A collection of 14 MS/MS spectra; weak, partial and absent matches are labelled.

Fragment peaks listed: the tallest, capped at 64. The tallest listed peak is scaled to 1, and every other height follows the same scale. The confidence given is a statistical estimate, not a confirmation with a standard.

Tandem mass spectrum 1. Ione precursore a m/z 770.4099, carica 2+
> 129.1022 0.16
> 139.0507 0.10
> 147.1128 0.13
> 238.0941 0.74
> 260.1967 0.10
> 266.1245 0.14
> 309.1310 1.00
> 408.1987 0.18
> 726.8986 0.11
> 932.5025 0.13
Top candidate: (+43.01)-GHAVTVTNDGATILK (toss-up, 40%)
Assignments: y1-H2O (129.1022); y1 (147.1128); b2 (238.0941); y2 (260.1967); b3 (309.1310); b4 (408.1987); y9 (932.5025)

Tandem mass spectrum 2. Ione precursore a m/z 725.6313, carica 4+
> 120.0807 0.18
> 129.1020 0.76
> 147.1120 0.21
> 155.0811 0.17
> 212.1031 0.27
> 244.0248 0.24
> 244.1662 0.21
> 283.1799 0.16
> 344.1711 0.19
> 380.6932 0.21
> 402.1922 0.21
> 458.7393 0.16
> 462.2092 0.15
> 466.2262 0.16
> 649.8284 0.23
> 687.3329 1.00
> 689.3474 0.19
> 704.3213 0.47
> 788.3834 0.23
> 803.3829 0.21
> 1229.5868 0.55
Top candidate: (+43.01)-ALSDHHVLLEGTLLKPNMVTPGSDSPK (toss-up, 40%)
Assignments: y1-H2O (129.1020); y1 (147.1120); internal-PG (155.0811); internal-PN (212.1031); y2 (244.1662); y7^2+ (344.1711); b7^2+ (402.1922); b8^2+ (458.7393); b12-H2O^2+ (649.8284); y7 (687.3329); b6 (704.3213); y8 (788.3834); b7 (803.3829); y12 (1229.5868)

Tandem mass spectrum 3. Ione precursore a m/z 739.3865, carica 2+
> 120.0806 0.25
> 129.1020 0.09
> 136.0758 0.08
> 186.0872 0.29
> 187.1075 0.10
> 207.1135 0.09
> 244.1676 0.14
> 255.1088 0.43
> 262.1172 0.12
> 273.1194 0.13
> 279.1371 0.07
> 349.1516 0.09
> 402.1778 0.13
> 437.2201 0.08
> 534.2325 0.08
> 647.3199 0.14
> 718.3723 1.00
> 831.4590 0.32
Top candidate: (+43.01)-AASFNIIPSSTGAAK (toss-up, 40%)
Assignments: immonium F (120.0806); y1-H2O (129.1020); b2 (186.0872); b3-H2O (255.1088); internal-FN (262.1172); b3 (273.1194); internal-SFN (349.1516); b4-H2O (402.1778); b5 (534.2325); b6 (647.3199); y8 (718.3723); y9 (831.4590)

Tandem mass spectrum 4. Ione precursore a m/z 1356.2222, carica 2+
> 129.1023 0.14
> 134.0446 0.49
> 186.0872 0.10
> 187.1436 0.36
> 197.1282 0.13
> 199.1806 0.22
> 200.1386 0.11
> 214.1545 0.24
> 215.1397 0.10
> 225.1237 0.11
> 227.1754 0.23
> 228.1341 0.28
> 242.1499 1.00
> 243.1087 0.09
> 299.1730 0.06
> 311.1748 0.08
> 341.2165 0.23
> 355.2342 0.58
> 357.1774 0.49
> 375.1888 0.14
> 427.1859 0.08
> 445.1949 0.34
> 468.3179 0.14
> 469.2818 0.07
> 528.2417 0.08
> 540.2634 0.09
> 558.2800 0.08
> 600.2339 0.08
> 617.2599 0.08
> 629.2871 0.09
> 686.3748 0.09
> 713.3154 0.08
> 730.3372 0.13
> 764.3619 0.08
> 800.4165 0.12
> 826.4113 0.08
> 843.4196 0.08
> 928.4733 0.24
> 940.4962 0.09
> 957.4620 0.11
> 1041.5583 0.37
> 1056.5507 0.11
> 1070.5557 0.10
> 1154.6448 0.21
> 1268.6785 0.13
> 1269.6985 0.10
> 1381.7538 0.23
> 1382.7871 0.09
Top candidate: TIDDLKNQILNLTTDNANILLQID (near certain, 99%)
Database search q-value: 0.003
From protein: Keratin, type I cytoskeletal 10 (KRT10, P13645)
Assignments: y1 (134.0446); internal-NA (186.0872); a2 (187.1436); b2-H2O (197.1282); internal-IL-CO (199.1806); internal-LN-CO (200.1386); internal-QI-CO (214.1545); b2 (215.1397); internal-IL (227.1754); internal-LN (228.1341); internal-QI (242.1499); internal-NQ (243.1087); internal-ANI (299.1730); internal-ILN (341.2165); internal-QIL (355.2342); y3-H2O (357.1774); y3 (375.1888); b4-H2O (427.1859); b4 (445.1949); internal-ILLQ (468.3179); internal-NQIL (469.2818); b5-H2O (540.2634); b5 (558.2800); b6 (686.3748); b7 (800.4165); b8 (928.4733); b9 (1041.5583); b10 (1154.6448); b11 (1268.6785)

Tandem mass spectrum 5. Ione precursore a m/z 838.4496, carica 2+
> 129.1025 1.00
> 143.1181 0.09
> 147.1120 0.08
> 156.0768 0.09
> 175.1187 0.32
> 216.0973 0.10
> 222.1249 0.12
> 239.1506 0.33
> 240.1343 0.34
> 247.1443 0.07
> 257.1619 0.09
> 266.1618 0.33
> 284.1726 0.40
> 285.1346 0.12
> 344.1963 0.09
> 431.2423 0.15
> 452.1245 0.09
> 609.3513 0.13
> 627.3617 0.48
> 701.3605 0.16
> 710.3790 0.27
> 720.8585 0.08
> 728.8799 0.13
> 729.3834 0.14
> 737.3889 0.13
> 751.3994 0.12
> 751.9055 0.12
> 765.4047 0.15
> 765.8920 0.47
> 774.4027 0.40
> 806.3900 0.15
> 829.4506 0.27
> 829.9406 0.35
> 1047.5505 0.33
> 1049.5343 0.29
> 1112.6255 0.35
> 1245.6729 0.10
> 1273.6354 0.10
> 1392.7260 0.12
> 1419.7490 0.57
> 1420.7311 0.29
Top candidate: KQSGYGGQTK(+14.02)PVFHK (very likely, 85%)
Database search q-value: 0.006
Assignments: y1-H2O (129.1025); y1 (147.1120); internal-QS (216.0973); b2-H2O (239.1506); b2-NH3 (240.1343); internal-VF (247.1443); b2 (257.1619); y2-H2O (266.1618); y2 (284.1726); internal-FH (285.1346); b3 (344.1963); y3 (431.2423); y5 (627.3617); y13-H2O^2+ (701.3605); y13^2+ (710.3790); b14^2+ (765.4047); y14-NH3^2+ (765.8920); y14^2+ (774.4027); b8 (806.3900); precursor-H2O^2+ (829.4506); precursor-NH3^2+ (829.9406); b10 (1049.5343); y10 (1112.6255); b12 (1245.6729); b13 (1392.7260); y13 (1419.7490)

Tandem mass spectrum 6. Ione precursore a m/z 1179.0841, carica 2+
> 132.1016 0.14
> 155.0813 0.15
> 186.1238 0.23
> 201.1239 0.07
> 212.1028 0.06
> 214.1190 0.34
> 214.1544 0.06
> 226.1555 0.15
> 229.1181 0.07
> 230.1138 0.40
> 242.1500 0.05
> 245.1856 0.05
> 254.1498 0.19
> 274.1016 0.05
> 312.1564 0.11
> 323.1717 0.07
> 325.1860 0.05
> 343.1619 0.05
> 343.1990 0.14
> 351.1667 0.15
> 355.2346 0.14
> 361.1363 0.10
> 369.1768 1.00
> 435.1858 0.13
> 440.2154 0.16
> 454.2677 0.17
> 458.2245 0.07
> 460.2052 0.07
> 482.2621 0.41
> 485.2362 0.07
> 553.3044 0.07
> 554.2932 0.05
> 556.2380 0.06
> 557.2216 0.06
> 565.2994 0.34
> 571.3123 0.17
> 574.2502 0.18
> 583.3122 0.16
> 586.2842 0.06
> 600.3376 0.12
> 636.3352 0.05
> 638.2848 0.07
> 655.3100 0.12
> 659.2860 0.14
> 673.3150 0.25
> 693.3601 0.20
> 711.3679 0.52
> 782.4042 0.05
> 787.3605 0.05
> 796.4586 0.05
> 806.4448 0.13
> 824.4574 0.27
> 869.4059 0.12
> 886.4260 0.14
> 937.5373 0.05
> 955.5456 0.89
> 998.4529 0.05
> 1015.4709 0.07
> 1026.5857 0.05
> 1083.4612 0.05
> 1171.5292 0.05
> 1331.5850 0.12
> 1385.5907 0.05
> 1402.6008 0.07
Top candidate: NVSTGDVNVEMNAAPGVDLTQLL (very likely, 90%)
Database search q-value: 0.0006
From protein: Keratin, type I cytoskeletal 10 (KRT10, P13645)
Assignments: y1 (132.1016); a2 (186.1238); b2 (214.1190); y2 (245.1856); internal-PGV (254.1498); internal-TGD (274.1016); internal-APGV (325.1860); internal-NVE (343.1619); internal-LTQ (343.1990); y3-H2O (355.2346); internal-STGD (361.1363); internal-PGVD (369.1768); internal-DLTQ (458.2245); internal-PGVDL (482.2621); b6-H2O (556.2380); b6-NH3 (557.2216); b6 (574.2502); internal-PGVDLT (583.3122); b7-H2O (655.3100); b7 (673.3150); b8 (787.3605); b9-NH3 (869.4059); b9 (886.4260); y9-H2O (937.5373); y9 (955.5456); b10-NH3 (998.4529); b10 (1015.4709); y10 (1026.5857); b13 (1331.5850); b14-NH3 (1385.5907)

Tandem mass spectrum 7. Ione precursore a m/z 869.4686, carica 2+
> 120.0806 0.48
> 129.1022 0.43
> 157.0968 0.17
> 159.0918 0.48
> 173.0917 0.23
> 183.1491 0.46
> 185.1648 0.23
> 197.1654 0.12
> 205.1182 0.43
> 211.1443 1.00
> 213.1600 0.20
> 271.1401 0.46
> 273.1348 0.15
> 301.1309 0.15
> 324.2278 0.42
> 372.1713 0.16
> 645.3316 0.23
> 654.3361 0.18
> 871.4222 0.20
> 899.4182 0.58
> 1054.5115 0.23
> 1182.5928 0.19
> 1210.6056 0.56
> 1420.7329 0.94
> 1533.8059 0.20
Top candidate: GVNWASFHPTLPLIVS (very likely, 90%)
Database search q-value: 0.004
Assignments: immonium F (120.0806); a2 (129.1022); b2 (157.0968); immonium W (159.0918); internal-LP-CO (183.1491); internal-IV-CO (185.1648); y2 (205.1182); internal-LP (211.1443); internal-IV (213.1600); b3 (271.1401); internal-NW-CO (273.1348); internal-NW (301.1309); internal-LPL (324.2278); b12-H2O^2+ (645.3316); b12^2+ (654.3361); a8 (871.4222); b8 (899.4182); b11 (1210.6056); b13 (1420.7329); b14 (1533.8059)

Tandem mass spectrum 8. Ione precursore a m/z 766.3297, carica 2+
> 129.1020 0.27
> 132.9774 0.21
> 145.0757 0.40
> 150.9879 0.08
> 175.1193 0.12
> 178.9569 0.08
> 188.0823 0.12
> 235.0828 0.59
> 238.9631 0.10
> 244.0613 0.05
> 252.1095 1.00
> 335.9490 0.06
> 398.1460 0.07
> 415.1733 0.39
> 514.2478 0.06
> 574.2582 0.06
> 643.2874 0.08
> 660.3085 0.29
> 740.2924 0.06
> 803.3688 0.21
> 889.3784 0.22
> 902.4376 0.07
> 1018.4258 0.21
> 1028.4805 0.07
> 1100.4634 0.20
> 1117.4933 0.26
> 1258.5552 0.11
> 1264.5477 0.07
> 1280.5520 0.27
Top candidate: NHYVEGGDAGNREN (very likely, 90%)
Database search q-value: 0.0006
Assignments: b2-NH3 (235.0828); b2 (252.1095); b3-NH3 (398.1460); b3 (415.1733); b4 (514.2478); b5 (643.2874); y6 (660.3085); b7-NH3 (740.2924); y9 (889.3784); y10 (1018.4258); y11-NH3 (1100.4634); y11 (1117.4933); y12 (1280.5520)

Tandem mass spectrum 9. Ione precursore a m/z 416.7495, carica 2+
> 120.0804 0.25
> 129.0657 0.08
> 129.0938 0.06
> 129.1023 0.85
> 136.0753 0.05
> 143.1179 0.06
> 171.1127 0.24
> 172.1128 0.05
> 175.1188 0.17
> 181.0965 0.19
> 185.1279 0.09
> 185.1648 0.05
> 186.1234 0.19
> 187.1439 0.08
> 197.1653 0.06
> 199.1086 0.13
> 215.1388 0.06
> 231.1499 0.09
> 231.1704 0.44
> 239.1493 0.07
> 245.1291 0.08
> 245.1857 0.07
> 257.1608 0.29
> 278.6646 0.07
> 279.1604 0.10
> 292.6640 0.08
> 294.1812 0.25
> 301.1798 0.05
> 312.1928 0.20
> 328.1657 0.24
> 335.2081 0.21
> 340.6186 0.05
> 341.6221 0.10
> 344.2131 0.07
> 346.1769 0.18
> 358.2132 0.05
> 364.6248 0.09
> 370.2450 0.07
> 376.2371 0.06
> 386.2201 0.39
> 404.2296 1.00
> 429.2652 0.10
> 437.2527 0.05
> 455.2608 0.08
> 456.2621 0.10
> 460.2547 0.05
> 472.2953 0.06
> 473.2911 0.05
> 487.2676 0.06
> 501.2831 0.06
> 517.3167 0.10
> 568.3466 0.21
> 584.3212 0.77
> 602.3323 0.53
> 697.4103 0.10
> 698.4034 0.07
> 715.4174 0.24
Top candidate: AGKFPTLV (near certain, 98%)
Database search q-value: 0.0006
Assignments: immonium F (120.0804); b2 (129.0657); internal-PT-CO (171.1127); internal-PT-H2O (181.0965); internal-GK (186.1234); internal-TL-CO (187.1439); internal-PT (199.1086); internal-TL (215.1388); y2 (231.1704); b3-H2O (239.1493); internal-FP (245.1291); b3 (257.1608); b6-H2O^2+ (292.6640); internal-PTL-H2O (294.1812); internal-PTL (312.1928); internal-FPT-H2O (328.1657); y6-NH3^2+ (344.2131); internal-FPT (346.1769); b7^2+ (358.2132); a4 (376.2371); b4-H2O (386.2201); b4 (404.2296); y4 (429.2652); a5 (473.2911); b5 (501.2831); b6-H2O (584.3212); b6 (602.3323); b7-H2O (697.4103); b7 (715.4174)

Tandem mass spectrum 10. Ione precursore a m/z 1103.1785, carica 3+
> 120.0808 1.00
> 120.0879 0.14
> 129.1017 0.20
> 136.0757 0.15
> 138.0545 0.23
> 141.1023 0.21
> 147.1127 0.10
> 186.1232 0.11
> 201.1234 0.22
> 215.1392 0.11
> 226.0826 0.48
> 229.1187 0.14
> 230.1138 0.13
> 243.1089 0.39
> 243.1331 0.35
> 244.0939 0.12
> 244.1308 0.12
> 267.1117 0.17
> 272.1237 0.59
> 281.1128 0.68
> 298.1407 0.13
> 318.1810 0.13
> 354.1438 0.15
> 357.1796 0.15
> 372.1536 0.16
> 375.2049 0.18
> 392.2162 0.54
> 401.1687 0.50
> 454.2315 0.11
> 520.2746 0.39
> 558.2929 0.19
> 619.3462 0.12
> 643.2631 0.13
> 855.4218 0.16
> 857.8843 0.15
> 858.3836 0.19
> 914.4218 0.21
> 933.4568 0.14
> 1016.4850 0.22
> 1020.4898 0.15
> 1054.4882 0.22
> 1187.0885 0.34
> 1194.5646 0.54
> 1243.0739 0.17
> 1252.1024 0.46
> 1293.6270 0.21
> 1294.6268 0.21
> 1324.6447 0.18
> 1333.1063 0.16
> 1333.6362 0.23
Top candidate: (+43.01)-DIENQYETQITQIEHEVSSSGQEVQSSAK (long shot, 35%)
Assignments: y1-H2O (129.1017); immonium Y (136.0757); y1 (147.1127); y2-NH3 (201.1234); a2 (244.1308); b2 (272.1237); internal-ENQ-H2O (354.1438); internal-IEN (357.1796); internal-ENQ (372.1536); y4 (392.2162); b3 (401.1687); y5 (520.2746); y6 (619.3462); b5 (643.2631); y9 (933.4568); y10 (1020.4898); y22^2+ (1187.0885); y12 (1194.5646); y23-NH3^2+ (1243.0739); y13 (1293.6270); y13 iso1 (1294.6268); y24-NH3^2+ (1324.6447)

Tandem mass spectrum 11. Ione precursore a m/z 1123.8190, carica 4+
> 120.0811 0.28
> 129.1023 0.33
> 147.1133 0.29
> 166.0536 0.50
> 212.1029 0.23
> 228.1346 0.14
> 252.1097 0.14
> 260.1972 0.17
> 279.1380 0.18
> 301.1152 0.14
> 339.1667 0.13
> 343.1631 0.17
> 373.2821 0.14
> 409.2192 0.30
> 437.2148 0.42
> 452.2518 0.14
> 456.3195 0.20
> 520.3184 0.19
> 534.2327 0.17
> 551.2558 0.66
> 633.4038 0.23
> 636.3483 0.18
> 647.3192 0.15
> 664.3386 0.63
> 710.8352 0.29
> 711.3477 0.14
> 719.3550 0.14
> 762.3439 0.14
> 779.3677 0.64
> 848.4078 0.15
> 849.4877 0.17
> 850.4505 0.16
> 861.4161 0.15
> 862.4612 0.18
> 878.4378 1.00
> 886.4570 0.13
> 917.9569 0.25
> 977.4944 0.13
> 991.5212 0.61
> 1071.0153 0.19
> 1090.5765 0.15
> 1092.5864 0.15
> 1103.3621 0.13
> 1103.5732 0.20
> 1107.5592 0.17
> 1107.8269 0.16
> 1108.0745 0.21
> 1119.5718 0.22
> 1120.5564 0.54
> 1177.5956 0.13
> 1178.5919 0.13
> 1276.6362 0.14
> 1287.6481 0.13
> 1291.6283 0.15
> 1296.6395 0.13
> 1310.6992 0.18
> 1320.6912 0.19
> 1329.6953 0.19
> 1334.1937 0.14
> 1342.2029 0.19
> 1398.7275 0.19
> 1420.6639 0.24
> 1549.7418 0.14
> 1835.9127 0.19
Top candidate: LGEHNIDVLEGNEQFINAAKIITHPNFNGNTLDNDIM(+15.99)LIK as its M+1 isotope (very likely, 85%)
From protein: Trypsin (P00761)
Assignments: immonium F (120.0811); y1-H2O (129.1023); y1 (147.1133); internal-PN (212.1029); internal-NI (228.1346); internal-HN (252.1097); y2 (260.1972); internal-EGN (301.1152); internal-NID (343.1631); y3 (373.2821); a4 (409.2192); b4 (437.2148); y4-CH4SO (456.3195); y4 (520.3184); b5-NH3 (534.2327); b5 (551.2558); y5 (633.4038); a6 (636.3483); b6-NH3 (647.3192); b6 (664.3386); b13^2+ (710.8352); b7-NH3 (762.3439); b7 (779.3677); b15^2+ (848.4078); b8-NH3 (861.4161); y7 (862.4612); b8 (878.4378); b24^3+ (886.4570); y16^2+ (917.9569); y8 (977.4944); b9 (991.5212); y9 (1090.5765); b10 (1120.5564); b11 (1177.5956); b11 iso1 (1178.5919); y34^3+ (1276.6362); y11-H2O (1287.6481); b12 (1291.6283); b24-NH3^2+ (1320.6912); y24^2+ (1342.2029); y25^2+ (1398.7275); b13 (1420.6639)

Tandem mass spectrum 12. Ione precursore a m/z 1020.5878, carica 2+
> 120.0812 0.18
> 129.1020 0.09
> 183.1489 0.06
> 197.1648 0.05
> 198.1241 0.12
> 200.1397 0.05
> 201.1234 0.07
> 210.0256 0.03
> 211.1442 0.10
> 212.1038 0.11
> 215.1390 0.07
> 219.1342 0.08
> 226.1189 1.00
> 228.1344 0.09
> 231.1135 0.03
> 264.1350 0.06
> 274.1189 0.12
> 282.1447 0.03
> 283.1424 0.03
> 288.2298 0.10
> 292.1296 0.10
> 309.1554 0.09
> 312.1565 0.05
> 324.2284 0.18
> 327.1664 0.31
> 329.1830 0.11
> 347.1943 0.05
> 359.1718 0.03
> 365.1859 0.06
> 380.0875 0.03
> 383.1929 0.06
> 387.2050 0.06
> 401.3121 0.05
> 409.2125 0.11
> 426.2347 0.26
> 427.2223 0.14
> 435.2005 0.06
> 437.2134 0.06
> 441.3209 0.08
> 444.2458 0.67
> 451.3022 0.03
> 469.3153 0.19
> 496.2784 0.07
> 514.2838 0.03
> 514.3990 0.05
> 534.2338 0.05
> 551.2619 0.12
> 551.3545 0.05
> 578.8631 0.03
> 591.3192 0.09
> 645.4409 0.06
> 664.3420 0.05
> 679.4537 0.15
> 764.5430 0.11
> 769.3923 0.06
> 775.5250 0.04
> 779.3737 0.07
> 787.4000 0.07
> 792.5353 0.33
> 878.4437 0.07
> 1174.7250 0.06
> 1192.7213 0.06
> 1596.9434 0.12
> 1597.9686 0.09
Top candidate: KLNLPILPTTTIGSFPQTV (very likely, 90%)
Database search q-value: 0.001
Assignments: immonium F (120.0812); y2-H2O (201.1234); y2 (219.1342); internal-GSF-H2O (274.1189); internal-GSF (292.1296); internal-PQT-H2O (309.1554); internal-LPI (324.2284); internal-PQT (327.1664); y3-H2O (329.1830); y3 (347.1943); y4-H2O (426.2347); y4-NH3 (427.2223); a4 (441.3209); y4 (444.2458); b4-H2O (451.3022); b4 (469.3153); y5 (591.3192); b6 (679.4537); a7 (764.5430); b7 (792.5353); b11-H2O (1174.7250); b11 (1192.7213); b15 (1596.9434)

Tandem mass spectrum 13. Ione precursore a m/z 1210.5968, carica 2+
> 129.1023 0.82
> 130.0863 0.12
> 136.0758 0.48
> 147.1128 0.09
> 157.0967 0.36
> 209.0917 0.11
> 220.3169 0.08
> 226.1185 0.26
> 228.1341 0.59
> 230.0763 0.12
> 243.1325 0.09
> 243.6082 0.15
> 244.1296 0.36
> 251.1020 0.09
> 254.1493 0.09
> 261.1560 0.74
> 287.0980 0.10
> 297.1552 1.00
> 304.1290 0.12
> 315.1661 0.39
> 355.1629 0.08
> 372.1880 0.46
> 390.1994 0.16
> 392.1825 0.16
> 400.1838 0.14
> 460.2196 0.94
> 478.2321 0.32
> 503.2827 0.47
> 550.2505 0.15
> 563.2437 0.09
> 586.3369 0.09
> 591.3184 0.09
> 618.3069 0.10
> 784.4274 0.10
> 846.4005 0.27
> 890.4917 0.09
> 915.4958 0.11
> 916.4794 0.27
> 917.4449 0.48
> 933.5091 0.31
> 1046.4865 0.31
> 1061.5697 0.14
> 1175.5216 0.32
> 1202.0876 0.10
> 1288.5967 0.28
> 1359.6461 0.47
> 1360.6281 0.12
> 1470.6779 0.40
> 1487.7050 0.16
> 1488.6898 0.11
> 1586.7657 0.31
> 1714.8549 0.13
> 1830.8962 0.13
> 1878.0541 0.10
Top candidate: (+43.01)-LASYLDKVQALEEANNDLENK (very likely, 90%)
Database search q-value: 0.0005
From protein: Keratin, type I cytoskeletal 9 (KRT9, P35527)
Assignments: a1 (129.1023); y1-NH3 (130.0863); immonium Y (136.0758); y1 (147.1128); b1 (157.0967); b2 (228.1341); internal-ND (230.0763); internal-LE (243.1325); y2-NH3 (244.1296); internal-SY (251.1020); y2 (261.1560); b3-H2O (297.1552); b3 (315.1661); y3-H2O (372.1880); y3 (390.1994); internal-YLD (392.1825); b4-H2O (460.2196); b4 (478.2321); y4 (503.2827); b5 (591.3184); y5 (618.3069); y7 (846.4005); b8-H2O (915.4958); b8-NH3 (916.4794); y8 (917.4449); b8 (933.5091); y9 (1046.4865); b9 (1061.5697); y10 (1175.5216); precursor-NH3^2+ (1202.0876); y11 (1288.5967); y12 (1359.6461); y13-NH3 (1470.6779); y13 (1487.7050); y14 (1586.7657); y15 (1714.8549)

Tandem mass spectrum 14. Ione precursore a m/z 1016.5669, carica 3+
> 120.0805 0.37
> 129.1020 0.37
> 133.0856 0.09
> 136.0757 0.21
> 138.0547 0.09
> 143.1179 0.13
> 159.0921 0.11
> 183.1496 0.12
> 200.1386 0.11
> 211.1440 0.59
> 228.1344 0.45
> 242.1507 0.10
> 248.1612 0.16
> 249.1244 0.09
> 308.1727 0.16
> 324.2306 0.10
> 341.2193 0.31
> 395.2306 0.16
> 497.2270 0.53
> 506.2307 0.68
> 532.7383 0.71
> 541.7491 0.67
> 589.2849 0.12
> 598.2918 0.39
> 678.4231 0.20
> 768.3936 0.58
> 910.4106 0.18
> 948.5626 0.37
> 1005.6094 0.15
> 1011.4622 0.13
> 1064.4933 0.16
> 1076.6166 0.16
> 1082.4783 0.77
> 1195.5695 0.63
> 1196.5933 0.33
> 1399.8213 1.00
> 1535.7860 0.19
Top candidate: (+57.02)-IHSENTGNTAILNLLPLLQGNVGLIFTK (long shot, 35%)
Assignments: immonium F (120.0805); y1-H2O (129.1020); a1 (143.1179); internal-LP-CO (183.1496); internal-LN-CO (200.1386); internal-LP (211.1440); internal-LN (228.1344); internal-LQ (242.1507); y2 (248.1612); internal-FT (249.1244); b2 (308.1727); internal-LLP (324.2306); internal-ILN (341.2193); y3 (395.2306); b9-H2O^2+ (497.2270); b9^2+ (506.2307); b10-H2O^2+ (532.7383); b10^2+ (541.7491); b11-H2O^2+ (589.2849); b11^2+ (598.2918); y6 (678.4231); b14^2+ (768.3936); b8 (910.4106); y9 (948.5626); b9 (1011.4622); b10-H2O (1064.4933); y10 (1076.6166); b10 (1082.4783); b11 (1195.5695); y13 (1399.8213); b14 (1535.7860)

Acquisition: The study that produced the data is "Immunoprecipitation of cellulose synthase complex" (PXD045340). Organism(s): Arabidopsis thaliana. Sample conditions: material: seedlings; genotype: expressing LTi6b-GFP; treatment: control bait LTi6b-GFP; time: 10 days old; extract: GFP-Trap immunoprecipitation, on-bead trypsin digest. Proteins were digested with trypsin. Run on Q Exactive, fragmented with HCD.